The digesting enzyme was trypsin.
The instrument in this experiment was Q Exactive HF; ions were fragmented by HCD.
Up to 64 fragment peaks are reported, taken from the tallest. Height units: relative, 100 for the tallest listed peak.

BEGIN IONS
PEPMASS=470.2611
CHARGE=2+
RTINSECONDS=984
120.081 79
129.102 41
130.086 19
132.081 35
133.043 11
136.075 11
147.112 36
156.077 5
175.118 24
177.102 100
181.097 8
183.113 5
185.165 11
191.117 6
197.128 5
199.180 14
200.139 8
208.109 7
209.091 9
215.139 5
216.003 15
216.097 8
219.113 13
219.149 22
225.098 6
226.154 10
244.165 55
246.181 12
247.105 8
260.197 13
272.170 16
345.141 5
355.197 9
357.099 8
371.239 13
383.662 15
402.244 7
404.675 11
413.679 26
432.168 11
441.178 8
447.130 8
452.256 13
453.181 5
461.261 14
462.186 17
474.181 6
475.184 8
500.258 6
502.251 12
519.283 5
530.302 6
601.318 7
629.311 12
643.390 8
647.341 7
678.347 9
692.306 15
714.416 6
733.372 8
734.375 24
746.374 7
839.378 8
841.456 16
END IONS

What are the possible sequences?
QPLVEEPK 0.99

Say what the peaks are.
129.102 y1-H2O
130.086 y1-NH3
147.112 y1
208.109 b2-H2O
209.091 b2-NH3
226.154 y2-H2O
244.165 y2
355.197 y3-H2O
502.251 y4
601.318 y5
678.347 b6-H2O

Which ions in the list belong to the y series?
y1, y2, y4 and y5.